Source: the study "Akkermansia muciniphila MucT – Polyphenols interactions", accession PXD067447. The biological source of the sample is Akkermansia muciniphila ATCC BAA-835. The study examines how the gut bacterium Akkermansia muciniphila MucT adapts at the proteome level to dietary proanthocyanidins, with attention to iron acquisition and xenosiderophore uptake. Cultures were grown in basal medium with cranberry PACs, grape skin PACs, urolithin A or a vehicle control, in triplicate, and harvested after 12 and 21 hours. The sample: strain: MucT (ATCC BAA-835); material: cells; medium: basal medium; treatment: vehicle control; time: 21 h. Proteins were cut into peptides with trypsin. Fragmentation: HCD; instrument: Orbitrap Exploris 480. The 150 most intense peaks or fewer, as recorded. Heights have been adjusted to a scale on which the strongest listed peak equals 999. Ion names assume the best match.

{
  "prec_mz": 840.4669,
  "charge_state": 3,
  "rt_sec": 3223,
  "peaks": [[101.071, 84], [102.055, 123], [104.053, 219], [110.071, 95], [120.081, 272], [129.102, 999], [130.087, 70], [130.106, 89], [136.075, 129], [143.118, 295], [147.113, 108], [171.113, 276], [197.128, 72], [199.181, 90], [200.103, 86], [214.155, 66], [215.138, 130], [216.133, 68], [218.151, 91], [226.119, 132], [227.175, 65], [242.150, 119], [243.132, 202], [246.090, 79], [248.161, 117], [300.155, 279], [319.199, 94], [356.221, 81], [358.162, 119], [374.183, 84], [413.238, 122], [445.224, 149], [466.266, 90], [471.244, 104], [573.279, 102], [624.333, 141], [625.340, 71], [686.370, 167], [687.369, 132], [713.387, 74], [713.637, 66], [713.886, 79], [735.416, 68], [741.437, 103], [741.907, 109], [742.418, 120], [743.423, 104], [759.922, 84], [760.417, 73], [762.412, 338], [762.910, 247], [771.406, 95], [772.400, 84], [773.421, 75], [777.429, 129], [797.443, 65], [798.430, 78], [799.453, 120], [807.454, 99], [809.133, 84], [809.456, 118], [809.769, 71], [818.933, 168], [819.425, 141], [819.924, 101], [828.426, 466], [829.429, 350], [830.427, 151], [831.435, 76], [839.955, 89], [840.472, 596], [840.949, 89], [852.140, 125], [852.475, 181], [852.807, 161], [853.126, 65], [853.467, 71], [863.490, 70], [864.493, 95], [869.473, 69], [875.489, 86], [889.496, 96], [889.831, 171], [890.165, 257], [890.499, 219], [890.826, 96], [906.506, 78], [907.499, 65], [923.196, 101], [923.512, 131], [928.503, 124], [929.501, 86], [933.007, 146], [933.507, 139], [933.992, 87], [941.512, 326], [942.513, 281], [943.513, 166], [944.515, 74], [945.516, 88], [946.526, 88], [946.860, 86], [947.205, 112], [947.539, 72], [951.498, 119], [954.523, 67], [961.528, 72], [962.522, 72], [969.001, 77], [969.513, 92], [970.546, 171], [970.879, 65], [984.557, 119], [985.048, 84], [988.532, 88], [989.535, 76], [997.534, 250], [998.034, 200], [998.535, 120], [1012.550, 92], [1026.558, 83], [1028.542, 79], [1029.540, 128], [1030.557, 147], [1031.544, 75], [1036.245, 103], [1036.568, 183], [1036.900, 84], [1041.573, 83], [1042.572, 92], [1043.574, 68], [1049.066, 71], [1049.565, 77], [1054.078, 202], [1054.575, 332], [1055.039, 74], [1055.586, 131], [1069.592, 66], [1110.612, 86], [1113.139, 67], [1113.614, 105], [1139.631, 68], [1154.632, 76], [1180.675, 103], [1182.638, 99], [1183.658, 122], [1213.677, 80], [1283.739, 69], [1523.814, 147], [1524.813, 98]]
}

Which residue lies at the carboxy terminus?
K, that is, lysine.

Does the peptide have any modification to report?
The answer is no.

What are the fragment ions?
{"147.113": "y1", "218.151": "y2", "741.437": "y7", "1180.675": "y11", "713.886": "y13^2", "1523.814": "y14", "762.412": "y14^2", "875.489": "y16^2", "933.007": "y17^2", "997.534": "y18^2", "1054.078": "y19^2", "1110.612": "y20^2", "171.113": "b2", "300.155": "b3", "413.238": "b4", "129.102": "y1-H2O", "130.087": "y1-NH3", "988.532": "y18-H2O^2", "1028.542": "b19-H2O^2", "143.118": "a2", "358.162": "int. LED", "471.244": "int. ILED", "102.055": "imm E", "104.053": "imm M", "130.106": "y1-H2O isotope", "762.910": "y14^2 isotope", "933.507": "y17^2 isotope", "998.034": "y18^2 isotope", "998.535": "y18^2 2nd isotope", "1054.575": "y19^2 isotope", "1524.813": "y14 isotope"}

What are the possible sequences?
GLEILEDLLPDMPKDVPVVLDAK
Match probability: 90%